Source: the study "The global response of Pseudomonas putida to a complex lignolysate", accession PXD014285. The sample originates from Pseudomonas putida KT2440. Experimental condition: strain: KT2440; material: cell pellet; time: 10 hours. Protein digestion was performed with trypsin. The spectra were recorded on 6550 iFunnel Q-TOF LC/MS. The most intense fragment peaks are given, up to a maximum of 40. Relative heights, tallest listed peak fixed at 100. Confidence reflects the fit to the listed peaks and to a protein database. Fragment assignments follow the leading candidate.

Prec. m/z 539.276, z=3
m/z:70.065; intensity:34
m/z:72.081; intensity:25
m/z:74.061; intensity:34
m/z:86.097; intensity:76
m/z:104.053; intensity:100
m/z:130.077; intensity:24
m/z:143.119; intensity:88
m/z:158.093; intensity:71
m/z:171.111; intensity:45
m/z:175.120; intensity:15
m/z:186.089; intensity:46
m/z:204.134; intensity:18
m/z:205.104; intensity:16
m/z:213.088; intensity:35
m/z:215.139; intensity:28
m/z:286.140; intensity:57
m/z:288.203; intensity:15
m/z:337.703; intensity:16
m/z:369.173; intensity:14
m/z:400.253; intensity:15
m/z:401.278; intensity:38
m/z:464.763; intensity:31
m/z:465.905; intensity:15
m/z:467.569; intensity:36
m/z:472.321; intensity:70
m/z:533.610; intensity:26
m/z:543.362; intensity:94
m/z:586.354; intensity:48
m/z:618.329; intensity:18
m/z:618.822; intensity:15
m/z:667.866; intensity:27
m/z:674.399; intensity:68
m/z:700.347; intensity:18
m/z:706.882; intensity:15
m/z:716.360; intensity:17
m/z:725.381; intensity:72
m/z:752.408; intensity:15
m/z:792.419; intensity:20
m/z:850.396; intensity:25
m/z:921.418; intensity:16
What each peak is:
175.120	y1
288.203	y2
472.321	y4
543.362	y5
674.399	y6
337.703	y6^2
186.089	b2
158.093	a2
533.610	parent-NH3^3
369.173	APEA internal
70.065	immonium P
74.061	immonium T
86.097	immonium L/I
104.053	immonium M
Candidates, best first:
  NAPEAAADTTMAALLR	fairly confident
Chemical formula: C67H114N20O24S; Explained intensity: 47%; Cleavages seen: 6 of 15; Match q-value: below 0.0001; Protein's organism: Pseudomonas putida; Neutral mass: 1614.806 Da; Order taken from the database: N1-A2, P3-T10, A13-L14